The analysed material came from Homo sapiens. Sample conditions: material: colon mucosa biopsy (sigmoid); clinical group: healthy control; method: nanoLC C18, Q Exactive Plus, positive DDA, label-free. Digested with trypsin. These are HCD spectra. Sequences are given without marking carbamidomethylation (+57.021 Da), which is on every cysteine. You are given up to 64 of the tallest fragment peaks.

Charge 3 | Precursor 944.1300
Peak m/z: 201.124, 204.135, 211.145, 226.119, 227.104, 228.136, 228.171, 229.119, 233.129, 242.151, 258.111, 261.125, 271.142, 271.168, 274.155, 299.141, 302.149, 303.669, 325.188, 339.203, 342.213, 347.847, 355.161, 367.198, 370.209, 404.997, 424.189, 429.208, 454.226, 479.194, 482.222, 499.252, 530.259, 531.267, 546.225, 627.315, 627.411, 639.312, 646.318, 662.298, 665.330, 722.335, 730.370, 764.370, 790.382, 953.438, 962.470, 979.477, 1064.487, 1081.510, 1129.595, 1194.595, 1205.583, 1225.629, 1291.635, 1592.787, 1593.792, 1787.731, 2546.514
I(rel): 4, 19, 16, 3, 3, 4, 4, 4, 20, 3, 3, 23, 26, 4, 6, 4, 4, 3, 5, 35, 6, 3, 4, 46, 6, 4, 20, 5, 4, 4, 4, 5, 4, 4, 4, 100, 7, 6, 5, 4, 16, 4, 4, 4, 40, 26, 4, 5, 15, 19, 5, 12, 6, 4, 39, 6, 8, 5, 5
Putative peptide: VGNVEYFGLGNSPGFPLQYYPYYGK picked at isotope +1
Confidence: very likely
Modified residues: none
Source protein: Sodium/potassium-transporting ATPase subunit beta-1 (ATP1B1, P05026)
Measured neutral mass: 2829.368 Da (M+1 peak)
Residues the ladder does not order: V1-N3, Y6-L9, G10-S12, P13-F15, G24-K25
Matched peaks: y2 at 204.14, y3 at 367.20, y4 at 530.26, y5 at 627.32, y6 at 790.38, y7 at 953.44, y8 at 1081.51, y9 at 1194.60, y10 at 1291.64, y10^2 at 646.32, y13 at 1592.79, b3 at 271.14, b4 at 370.21, b5 at 499.25, b9 at 979.48, y8-NH3 at 1064.49, b5-NH3 at 482.22, b9-NH3 at 962.47, a4 at 342.21, int VE-CO at 201.12, int PL at 211.15, int GLG at 228.14, int VE at 229.12, int YP-CO at 233.13, int LQ at 242.15, int YP at 261.13, int PGF at 302.15, int PLQ at 339.20, int YYP at 424.19, int PLQYY at 665.33, y4+i at 531.27, y13+i at 1593.79